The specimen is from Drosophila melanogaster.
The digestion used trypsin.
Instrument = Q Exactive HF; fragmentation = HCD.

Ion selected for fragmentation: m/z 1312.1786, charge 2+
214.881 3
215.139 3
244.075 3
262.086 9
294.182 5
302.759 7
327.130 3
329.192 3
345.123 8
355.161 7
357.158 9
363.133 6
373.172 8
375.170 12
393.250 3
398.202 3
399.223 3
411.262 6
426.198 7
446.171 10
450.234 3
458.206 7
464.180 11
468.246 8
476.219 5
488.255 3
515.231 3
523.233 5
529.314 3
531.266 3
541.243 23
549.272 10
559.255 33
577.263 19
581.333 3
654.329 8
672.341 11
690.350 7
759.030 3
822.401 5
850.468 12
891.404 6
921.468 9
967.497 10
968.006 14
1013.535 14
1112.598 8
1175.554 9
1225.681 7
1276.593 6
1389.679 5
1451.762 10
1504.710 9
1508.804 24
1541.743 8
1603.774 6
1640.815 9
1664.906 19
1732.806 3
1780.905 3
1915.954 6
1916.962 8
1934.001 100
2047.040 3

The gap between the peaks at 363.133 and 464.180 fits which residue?
Peak-to-peak difference 101.047; matches threonine (T), residue mass 101.048.

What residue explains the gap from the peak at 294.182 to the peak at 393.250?
The spacing of 99.068 matches valine (V), whose residue mass is 99.068.

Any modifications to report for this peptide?
Yes, modified as follows: carbamidomethylation on C3.

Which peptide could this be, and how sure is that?
TTC[Carbamidomethyl]TLIPGDGVGPELVYSLQEVFK [probable]

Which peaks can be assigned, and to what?
294.182: y2 +FK, 393.250: y3 +V, 850.468: y7, 1013.535: y8 +Y, 1112.598: y9 +V, 1225.681: y10 +L, 1451.762: y12 +PE, 1508.804: y13 +G, 1664.906: y15 +GV, 1934.001: y18 +PGD, 967.497: y18 2+, 2047.040: y19 +I, 363.133: b3 +TTC[Carbamidomethyl], 464.180: b4 +T, 577.263: b5 +L, 690.350: b6 +I, 1915.954: y18-H2O, 1916.962: y18-NH3, 345.123: b3-H2O, 446.171: b4-H2O, 559.255: b5-H2O, 672.341: b6-H2O, 549.272: a5, 215.139: int(TL), 244.075: int(TC[Carbamidomethyl]-H2O), 262.086: int(TC[Carbamidomethyl]), 327.130: int(PGDG), 357.158: int(C[Carbamidomethyl]TL-H2O), 375.170: int(C[Carbamidomethyl]TL), 426.198: int(PGDGV), 476.219: int(TC[Carbamidomethyl]TL), 488.255: int(C[Carbamidomethyl]TLI), 968.006: y18 2+ iso1

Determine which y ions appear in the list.
y2, y3, y7, y8, y9, y10, y12, y13, y15, y18 and y19.